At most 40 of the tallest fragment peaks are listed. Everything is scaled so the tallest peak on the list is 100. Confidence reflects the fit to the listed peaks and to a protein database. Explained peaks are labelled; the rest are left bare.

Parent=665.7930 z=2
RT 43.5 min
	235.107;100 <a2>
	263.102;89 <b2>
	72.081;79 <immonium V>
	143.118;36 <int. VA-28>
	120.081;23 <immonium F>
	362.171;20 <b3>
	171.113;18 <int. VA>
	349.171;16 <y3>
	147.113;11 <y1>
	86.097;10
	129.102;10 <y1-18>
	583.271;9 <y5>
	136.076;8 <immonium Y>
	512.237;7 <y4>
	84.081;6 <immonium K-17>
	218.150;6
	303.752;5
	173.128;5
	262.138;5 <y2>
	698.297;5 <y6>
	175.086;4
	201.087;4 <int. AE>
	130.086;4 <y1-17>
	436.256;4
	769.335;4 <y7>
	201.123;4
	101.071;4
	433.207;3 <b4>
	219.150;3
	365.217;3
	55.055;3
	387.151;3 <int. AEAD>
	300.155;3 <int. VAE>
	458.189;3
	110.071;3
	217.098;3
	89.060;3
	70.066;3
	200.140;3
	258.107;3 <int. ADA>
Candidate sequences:
#1 DFVAEADAYSDK (prob. 0.99)
Matched intensity: 87%
Protein: 6-phosphogluconate dehydrogenase (FTRO_0030920, A0A3F3H2I4)
Protein's organism: Fructobacillus tropaeoli
Observed mass: 1329.571 Da

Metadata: The sample is from Fructobacillus tropaeoli. Sample details: strain: CRL 2034; material: cell-free extract; medium: MRSf; time: 24 h growth; extract: size-exclusion chromatography selenium peak fraction, trypsin digest. Proteins were subjected to digestion with trypsin. Fragment spectra were generated by HCD and measured on Q Exactive HF.